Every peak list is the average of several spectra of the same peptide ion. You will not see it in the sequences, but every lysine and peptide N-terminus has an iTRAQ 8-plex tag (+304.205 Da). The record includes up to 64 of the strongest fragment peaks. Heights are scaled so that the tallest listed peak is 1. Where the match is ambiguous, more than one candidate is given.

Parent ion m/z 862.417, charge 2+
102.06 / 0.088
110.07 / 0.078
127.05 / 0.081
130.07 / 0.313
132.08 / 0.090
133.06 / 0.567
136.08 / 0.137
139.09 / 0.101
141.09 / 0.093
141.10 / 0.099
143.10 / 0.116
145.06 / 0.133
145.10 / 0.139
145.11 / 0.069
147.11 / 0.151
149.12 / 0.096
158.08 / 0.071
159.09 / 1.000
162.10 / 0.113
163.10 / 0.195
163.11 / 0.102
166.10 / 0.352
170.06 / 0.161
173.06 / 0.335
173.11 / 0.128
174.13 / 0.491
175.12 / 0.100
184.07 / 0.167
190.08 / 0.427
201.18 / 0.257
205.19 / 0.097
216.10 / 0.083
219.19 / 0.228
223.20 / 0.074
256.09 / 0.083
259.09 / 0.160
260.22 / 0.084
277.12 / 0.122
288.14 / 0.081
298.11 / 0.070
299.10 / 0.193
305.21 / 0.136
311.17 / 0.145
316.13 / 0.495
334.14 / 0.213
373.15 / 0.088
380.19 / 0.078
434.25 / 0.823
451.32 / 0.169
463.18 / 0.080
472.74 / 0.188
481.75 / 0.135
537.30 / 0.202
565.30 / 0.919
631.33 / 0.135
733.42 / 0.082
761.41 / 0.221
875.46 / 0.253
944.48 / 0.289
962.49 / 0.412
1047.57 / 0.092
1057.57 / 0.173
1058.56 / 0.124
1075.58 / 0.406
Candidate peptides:
  EMPVNSIWEGSGN (0.99)
Modified residues: only the fixed ones; Formula: C67[13C]7H114N19[15N]O25S; Monoisotopic mass: 1722.8190 Da; Share of listed intensity explained: 59%; From protein: Putative acyl-CoA dehydrogenase AidB (aidB, P33224); Residues: 417-429; Species: Escherichia coli
Peak identities:
| m/z | ion |
|---|---|
| 102.06 | immonium E |
| 127.05 | int. GS-H2O |
| 133.06 | y1 |
| 145.06 | int. GS |
| 159.09 | immonium W |
| 173.06 | y2-NH3 |
| 190.08 | y2 |
| 277.12 | y3 |
| 305.21 | intact tag |
| 311.17 | int. PVN |
| 316.13 | y4-H2O |
| 334.14 | y4 |
| 373.15 | int. WEG |
| 434.25 | b1 |
| 463.18 | y5 |
| 537.30 | a2 |
| 565.30 | b2 |
| 733.42 | a4 |
| 761.41 | b4 |
| 875.46 | b5 |
| 944.48 | b6-H2O |
| 962.49 | b6 |
| 1047.57 | a7 |
| 1057.57 | b7-H2O |
| 1058.56 | b7-NH3 |
| 1075.58 | b7 |

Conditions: The material is from Escherichia coli. Fragmentation = HCD.